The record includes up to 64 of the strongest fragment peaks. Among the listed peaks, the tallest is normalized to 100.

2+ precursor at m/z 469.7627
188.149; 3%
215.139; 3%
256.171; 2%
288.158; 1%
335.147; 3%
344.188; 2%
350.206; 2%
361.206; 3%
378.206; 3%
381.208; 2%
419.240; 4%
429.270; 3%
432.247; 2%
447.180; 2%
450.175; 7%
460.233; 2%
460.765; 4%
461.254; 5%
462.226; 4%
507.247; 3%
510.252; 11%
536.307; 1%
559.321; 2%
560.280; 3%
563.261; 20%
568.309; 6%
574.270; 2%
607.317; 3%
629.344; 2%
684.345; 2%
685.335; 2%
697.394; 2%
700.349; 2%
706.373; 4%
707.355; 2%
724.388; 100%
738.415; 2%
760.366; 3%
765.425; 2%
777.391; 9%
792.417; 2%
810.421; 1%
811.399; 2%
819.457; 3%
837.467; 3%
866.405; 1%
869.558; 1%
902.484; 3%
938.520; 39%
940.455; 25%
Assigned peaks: y3 +YAK (381.208), y4 +E (510.252), y5 +K[+86.0368] (724.388), y6 +I (837.467), y6^2 (419.240), b2 +TI (215.139), b3 +K[+86.0368] (429.270), b6 +EYA (792.417), y5-18 (706.373), y5-17 (707.355), y6-18 (819.457), parent-18^2 (460.765), parent-17^2 (461.254), parent (938.520), internal K[+86.0368]EY (507.247)
Peptide matches:
1. TIK[+86.0368]EYAK (0.90)
Share of listed intensity explained: 59%
Backbone bonds with an ion: 5 of 6
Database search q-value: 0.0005
Order not shown by the fragments: Y5-A6

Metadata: Organism(s): Mus musculus. Recorded for this sample: material: kidney. Proteolytic enzyme: trypsin. Source instrument: timsTOF Pro. Fragments with a clear isotope pattern were recalculated as singly charged ions.